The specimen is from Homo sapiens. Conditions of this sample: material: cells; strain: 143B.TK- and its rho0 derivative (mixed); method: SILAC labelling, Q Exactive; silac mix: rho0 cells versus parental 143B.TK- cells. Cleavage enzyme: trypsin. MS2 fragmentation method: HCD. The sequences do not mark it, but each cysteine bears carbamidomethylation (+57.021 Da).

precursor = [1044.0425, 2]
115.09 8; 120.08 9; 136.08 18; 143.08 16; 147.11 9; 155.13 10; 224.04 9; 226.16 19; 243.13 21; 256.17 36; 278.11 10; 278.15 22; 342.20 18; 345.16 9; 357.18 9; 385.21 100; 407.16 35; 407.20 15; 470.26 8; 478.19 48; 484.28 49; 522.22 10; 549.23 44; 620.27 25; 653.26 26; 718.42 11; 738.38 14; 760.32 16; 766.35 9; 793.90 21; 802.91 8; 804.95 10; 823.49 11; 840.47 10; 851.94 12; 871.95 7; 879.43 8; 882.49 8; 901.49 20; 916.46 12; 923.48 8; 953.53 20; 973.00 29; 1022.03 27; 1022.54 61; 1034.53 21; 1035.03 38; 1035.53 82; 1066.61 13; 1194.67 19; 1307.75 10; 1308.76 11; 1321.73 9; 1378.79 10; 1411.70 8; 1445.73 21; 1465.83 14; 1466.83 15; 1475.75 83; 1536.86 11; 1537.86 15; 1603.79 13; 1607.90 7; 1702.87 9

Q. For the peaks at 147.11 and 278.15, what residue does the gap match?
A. With a residue mass of 131.04, methionine (M) matches the gap of 131.04.

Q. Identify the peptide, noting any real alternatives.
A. [Carbamyl]-VLEVQPEKLELIMDEMK
P(correct): 0.99

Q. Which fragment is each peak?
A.
* 115.09 = a1
* 143.08 = b1
* 147.11 = y1
* 243.13 = int. LE
* 256.17 = b2
* 278.15 = y2
* 342.20 = int. LEV
* 357.18 = int. EVQ
* 385.21 = b3
* 407.20 = y3
* 470.26 = int. LEVQ
* 484.28 = b4
* 522.22 = y4
* 653.26 = y5
* 738.38 = y12(2+)
* 766.35 = y6
* 793.90 = y13-NH3(2+)
* 851.94 = y14(2+)
* 879.43 = y7
* 916.46 = y15(2+)
* 973.00 = y16(2+)
* 1035.03 = prec-H2O(2+)
* 1035.53 = prec-NH3(2+)
* 1321.73 = b11
* 1475.75 = y12
* 1603.79 = y13
* 1702.87 = y14

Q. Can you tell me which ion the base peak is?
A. m/z 385.21 is due to b3, that is, the first 3 residues (VLE), charge 1+.

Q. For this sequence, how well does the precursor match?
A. With a calculated m/z of 1044.0418, the error comes to +0.7 ppm.

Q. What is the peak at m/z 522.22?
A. You are looking at y4 at m/z 522.22, which corresponds to the last 4 residues (DEMK), charge 1+.